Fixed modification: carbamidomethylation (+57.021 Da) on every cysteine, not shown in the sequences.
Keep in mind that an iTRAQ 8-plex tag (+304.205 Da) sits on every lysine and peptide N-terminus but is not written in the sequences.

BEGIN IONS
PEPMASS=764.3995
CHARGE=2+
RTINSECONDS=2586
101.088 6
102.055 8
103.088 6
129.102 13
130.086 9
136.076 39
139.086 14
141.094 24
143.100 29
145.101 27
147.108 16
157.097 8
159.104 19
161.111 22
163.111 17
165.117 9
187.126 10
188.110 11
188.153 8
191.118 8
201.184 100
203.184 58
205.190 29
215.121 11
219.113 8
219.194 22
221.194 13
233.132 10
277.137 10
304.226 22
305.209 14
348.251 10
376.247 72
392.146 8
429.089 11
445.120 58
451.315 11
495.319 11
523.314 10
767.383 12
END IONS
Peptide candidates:
#1 AFEDM(ox)YK (very high, 99%)
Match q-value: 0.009; Order not shown by the fragments: E3-D4, M5-Y6
Fragment matches: 102.06: immonium E, 136.08: immonium Y, 305.21: cleaved tag, 348.25: a_1, 376.25: b_1, 392.15: int. FED, 451.32: y_1, 495.32: a_2, 523.31: b_2, 767.38: b_4

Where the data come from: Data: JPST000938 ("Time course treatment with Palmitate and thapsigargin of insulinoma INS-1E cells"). This one is from Rattus rattus. The digesting enzyme was trypsin. Spectra were acquired by HCD fragmentation; the instrument was LTQ Orbitrap Velos.